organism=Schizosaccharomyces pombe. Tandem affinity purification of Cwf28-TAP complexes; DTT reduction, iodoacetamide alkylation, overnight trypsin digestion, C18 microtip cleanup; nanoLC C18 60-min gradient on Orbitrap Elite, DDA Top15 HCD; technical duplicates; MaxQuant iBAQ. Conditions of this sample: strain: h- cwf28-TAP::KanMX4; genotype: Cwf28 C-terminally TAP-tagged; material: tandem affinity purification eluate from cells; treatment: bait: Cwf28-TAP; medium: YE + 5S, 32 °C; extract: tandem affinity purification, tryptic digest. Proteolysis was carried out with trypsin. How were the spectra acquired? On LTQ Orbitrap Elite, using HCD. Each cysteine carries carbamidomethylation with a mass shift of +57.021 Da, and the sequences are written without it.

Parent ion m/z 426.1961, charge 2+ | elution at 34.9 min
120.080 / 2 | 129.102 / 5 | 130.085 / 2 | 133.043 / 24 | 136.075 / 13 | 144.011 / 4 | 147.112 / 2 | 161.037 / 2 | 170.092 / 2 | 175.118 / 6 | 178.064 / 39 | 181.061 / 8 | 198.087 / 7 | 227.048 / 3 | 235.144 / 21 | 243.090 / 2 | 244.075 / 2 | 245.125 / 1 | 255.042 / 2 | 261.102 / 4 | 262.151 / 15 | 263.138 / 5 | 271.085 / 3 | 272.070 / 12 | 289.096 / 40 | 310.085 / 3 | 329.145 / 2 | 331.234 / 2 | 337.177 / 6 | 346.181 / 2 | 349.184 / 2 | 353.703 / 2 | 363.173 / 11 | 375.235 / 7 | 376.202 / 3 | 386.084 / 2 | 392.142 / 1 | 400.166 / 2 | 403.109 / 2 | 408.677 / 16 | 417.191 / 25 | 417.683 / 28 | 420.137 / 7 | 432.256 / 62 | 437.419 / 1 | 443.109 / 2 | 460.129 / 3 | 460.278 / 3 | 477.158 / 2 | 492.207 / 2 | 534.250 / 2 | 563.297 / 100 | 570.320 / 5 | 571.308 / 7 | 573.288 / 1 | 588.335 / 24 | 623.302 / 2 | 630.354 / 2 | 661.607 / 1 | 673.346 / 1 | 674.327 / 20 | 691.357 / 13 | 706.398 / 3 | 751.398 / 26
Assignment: CQMGLSR
Confidence in the match: very strong, 98%
PTMs: only the fixed ones
Molecular formula: C32H58N12O11S2
Monoisotopic mass: 850.3789 Da
Error: -1.5 ppm
Bond coverage: 6 of 6
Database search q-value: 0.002
Residues the ladder does not order: none
Labelled peaks:
ion	m/z
a1+	133.043
y1+	175.118
y2-NH3+	245.125
a2+	261.102
y2+	262.151
b2-H2O+	271.085
b2-NH3+	272.070
b2+	289.096
y6-H2O++	337.177
y6++	346.181
y3+	375.235
a3+	392.142
b3-NH3+	403.109
p-H2O++	417.191
p-NH3++	417.683
b3+	420.137
y4+	432.256
b4-NH3+	460.129
b4+	477.158
y5+	563.297
y6-H2O+	673.346
y6-NH3+	674.327
y6+	691.357